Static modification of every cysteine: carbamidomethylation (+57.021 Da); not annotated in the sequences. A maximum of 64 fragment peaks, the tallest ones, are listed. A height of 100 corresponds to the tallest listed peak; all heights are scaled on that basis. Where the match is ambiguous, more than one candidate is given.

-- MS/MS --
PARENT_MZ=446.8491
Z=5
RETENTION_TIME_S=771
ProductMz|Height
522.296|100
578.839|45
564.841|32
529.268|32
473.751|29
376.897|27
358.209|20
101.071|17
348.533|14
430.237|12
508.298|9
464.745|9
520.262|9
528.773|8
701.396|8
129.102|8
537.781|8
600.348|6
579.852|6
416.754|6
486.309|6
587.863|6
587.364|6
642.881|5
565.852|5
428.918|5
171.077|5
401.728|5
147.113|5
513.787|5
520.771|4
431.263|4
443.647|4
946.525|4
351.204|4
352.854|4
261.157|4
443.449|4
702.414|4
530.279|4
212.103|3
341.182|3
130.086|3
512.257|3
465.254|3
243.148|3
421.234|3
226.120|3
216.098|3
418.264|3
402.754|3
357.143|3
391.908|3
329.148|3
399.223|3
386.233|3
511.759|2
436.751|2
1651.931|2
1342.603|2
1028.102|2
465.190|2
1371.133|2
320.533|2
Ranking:
1. PSRVRVHGPGIQSGTTNKPNK: 99%
Modified residues: none
Chemical formula: C94H160N34O29
Precursor error: +0.0 ppm
Explained intensity: 69%
Bond coverage: 12 of 20
Organism: Homo sapiens
Order not shown by the fragments: P1-H7, G8-G10
Matched peaks: y_1 147.113, y_2 261.157, y_3 358.209, y_4 486.309, y_5 600.348, y_6 701.396, y_6++ 351.204, y_7++ 401.728, y_8++ 430.237, y_9++ 473.751, y_10++ 537.781, b_7++ 416.754, b_10++ 522.296, b_10+++ 348.533, b_11++ 578.839, b_11+++ 386.233, b_12+++ 428.918, y_1-H2O 129.102, y_1-NH3 130.086, y_2-H2O 243.148, y_3-NH3 341.182, y_8-H2O++ 421.234, y_9-H2O++ 464.745, y_10-H2O++ 528.773, y_10-NH3++ 529.268, b_8-NH3++ 436.751, b_10-NH3++ 513.787, precursor-NH3^5 443.449, int. PN 212.103, int. QS 216.098, Q immonium 101.071, precursor-NH3^5 iso1 443.647

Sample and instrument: The sample was obtained from Homo sapiens. Fragmentation method: HCD.